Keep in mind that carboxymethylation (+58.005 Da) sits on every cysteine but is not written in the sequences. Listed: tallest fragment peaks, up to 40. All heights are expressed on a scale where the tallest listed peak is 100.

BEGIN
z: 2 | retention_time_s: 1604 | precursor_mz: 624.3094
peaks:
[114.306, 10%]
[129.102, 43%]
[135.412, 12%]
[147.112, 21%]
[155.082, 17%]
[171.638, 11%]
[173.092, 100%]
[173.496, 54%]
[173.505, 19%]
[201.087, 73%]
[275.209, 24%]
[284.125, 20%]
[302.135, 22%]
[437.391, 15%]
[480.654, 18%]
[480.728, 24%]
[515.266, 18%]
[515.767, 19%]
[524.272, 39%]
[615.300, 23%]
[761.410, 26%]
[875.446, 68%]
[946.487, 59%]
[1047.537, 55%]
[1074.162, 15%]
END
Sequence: AETANEEEVKK [firm, 99%]
PTMs: none
Calculated mass: 1246.6041 Da
Precursor error: +0.1 ppm
Matched intensity: 76%
Bonds covered: 6 of 10
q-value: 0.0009
Species: Homo sapiens
Observed mass: 1246.604 Da
Specificity: one end was not made by the enzyme
Order not shown by the fragments: A1-E2, E6-V9
Identified fragments:
147.112	y1
275.209	y2
761.410	y6
875.446	y7
946.487	y8
1047.537	y9
524.272	y9²⁺
201.087	b2
302.135	b3
129.102	y1-H2O
515.266	y9-H2O²⁺
284.125	b3-H2O
173.092	a2
615.300	parent-H2O²⁺
515.767	y9-H2O²⁺+i

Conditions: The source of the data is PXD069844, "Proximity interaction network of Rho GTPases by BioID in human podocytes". The sample originates from Homo sapiens. Recorded for this sample: material: immortalized podocytes, streptavidin pulldown; treatment: BioID bait Rac1; genotype: nucleotide-free mutant. Proteins were cut into peptides with trypsin. Instrument = Orbitrap Fusion.